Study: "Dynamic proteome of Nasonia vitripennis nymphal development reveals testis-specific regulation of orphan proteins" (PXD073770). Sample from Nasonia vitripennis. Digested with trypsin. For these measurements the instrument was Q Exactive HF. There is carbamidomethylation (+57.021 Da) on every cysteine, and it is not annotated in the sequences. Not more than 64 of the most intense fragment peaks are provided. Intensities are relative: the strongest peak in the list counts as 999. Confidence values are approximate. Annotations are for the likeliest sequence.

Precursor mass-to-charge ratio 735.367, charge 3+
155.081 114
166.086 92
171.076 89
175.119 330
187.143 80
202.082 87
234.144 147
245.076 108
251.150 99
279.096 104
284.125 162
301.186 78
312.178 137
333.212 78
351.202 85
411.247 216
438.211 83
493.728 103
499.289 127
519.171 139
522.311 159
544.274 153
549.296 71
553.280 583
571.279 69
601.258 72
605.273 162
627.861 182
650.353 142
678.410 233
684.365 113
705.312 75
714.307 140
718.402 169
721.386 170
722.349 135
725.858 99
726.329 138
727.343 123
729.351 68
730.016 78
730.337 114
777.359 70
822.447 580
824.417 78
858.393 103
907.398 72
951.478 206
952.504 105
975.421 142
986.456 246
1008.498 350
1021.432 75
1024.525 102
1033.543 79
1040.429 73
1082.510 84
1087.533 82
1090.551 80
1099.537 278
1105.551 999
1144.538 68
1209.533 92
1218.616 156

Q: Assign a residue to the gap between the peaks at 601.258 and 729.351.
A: gap=128.093; residue=lysine (K); residue mass=128.095

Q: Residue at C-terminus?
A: Lysine (K)

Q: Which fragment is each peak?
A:
301.186 y_3
549.296 y_5
650.353 y_6
721.386 y_7
951.478 y_9
1008.498 y_10
1105.551 y_11
553.280 y_11 2+
601.258 b_6
729.351 b_7
858.393 b_8
986.456 b_9
493.728 b_9 2+
1099.537 b_10
1087.533 y_11-H2O
544.274 y_11-H2O 2+
1082.510 b_10-NH3
155.081 internal PG
284.125 internal PGE
499.289 internal KEQL

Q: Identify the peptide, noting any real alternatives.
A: ASQEGQKEQLPGETATTFGPK (0.99)

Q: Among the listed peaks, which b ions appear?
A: b6, b7, b8, b9 and b10.